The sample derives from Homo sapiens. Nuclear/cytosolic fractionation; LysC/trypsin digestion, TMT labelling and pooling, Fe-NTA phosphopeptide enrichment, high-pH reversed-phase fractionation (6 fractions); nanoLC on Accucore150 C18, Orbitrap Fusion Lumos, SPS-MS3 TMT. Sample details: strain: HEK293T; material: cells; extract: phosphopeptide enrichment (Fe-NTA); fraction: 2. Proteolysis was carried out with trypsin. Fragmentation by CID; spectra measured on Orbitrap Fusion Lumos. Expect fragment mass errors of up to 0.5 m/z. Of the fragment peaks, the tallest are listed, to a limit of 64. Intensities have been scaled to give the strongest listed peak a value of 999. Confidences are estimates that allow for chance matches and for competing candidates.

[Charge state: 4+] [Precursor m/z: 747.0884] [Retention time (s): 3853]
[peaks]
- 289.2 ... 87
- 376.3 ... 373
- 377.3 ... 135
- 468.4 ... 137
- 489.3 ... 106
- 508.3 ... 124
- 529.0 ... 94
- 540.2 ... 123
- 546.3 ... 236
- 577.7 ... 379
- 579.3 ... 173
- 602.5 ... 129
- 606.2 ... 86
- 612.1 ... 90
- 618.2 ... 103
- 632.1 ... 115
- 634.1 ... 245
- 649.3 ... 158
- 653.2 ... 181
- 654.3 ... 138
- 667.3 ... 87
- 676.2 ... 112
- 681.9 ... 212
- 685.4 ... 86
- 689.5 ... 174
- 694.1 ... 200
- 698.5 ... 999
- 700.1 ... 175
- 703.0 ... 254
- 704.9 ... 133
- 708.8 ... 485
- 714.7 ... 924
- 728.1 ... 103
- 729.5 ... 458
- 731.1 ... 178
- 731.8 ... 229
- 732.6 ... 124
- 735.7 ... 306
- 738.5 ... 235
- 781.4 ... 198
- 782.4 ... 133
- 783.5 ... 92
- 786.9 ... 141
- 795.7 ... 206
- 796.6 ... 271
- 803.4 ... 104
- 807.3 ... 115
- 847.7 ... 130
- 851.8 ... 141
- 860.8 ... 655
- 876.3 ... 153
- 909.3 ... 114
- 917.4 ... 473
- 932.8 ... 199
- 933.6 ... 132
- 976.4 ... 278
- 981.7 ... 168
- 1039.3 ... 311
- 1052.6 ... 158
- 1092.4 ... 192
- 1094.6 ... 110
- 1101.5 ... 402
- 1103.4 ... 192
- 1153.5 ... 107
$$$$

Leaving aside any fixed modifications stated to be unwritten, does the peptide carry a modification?
Reportable modification: yes; a TMT 6/10/11-plex tag on the N-terminus, oxidation on M1 and phosphorylation on T18.

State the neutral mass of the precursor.
A neutral mass of 2984.324 Da follows from (m/z − 1.00728) × 4.

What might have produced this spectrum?
(+229.16)-M(+15.99)YLQQDELEEEEDERGPT(+79.97)PPVR
How sure: 0.99

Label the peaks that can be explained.
468.4: y4+, 540.2: b2+, 602.5: y10++, 649.3: y5+, 653.2: b3+, 667.3: y11++, 698.5: b9++, 731.8: y12++, 735.7: y18+++, 781.4: b4+, 795.7: y13++, 803.4: y7+, 860.8: y14++, 909.3: b5+, 917.4: y15++, 981.7: y16++, 1039.3: y17++, 1092.4: b15++, 1103.4: y18++, 1153.5: b7+

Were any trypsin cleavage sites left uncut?
The enzyme failed to cut after R15, giving a count of 1.

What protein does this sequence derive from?
Roundabout homolog 1 (ROBO1, Q9Y6N7), residues 1223 to 1244.

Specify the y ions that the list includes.
y4, y5, y7, y10, y11, y12, y13, y14, y15, y16, y17 and y18.

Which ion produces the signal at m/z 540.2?
m/z 540.2 = b2+; the first 2 residues (MY), charge 1+.